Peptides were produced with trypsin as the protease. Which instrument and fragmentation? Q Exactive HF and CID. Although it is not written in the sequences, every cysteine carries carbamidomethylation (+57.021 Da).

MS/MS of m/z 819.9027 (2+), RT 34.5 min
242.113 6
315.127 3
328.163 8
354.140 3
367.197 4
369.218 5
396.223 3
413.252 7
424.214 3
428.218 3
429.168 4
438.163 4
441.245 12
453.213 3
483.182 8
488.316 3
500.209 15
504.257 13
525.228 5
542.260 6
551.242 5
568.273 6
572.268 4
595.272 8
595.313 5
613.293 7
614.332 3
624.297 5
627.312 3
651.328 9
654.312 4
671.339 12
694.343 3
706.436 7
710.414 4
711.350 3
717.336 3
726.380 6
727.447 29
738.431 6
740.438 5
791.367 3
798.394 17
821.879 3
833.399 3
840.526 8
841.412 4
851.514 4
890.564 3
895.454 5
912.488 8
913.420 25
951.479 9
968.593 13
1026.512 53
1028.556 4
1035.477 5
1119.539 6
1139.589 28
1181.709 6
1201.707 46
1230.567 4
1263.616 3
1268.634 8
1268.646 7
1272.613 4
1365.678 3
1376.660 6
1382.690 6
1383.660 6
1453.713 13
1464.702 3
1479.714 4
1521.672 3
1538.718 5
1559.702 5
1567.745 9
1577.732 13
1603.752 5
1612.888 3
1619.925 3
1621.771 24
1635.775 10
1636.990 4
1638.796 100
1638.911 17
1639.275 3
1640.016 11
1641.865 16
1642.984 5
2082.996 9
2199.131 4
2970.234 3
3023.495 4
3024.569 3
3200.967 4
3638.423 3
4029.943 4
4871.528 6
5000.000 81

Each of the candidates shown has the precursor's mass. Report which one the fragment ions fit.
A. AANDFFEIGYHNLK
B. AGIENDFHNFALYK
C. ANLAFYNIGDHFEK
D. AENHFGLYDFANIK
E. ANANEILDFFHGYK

Option E, ANANEILDFFHGYK. How many b and y ions does each candidate match? 2 for A, 1 for B, 2 for C, 2 for D and 16 for E.

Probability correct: 99%
Ion assignments: 367.20 y3+; 504.26 y4+; 651.33 y5+; 798.39 y6+; 913.42 y7+; 1026.51 y8+; 1139.59 y9+; 1268.63 y10+; 1382.69 y11+; 1453.71 y12+; 1567.75 y13+; 500.21 b5+; 613.29 b6+; 726.38 b7+; 841.41 b8+; 1272.61 b11+; 354.14 b4-NH3+; 483.18 b5-NH3+; 1638.80 prec+; 428.22 internal-ANEI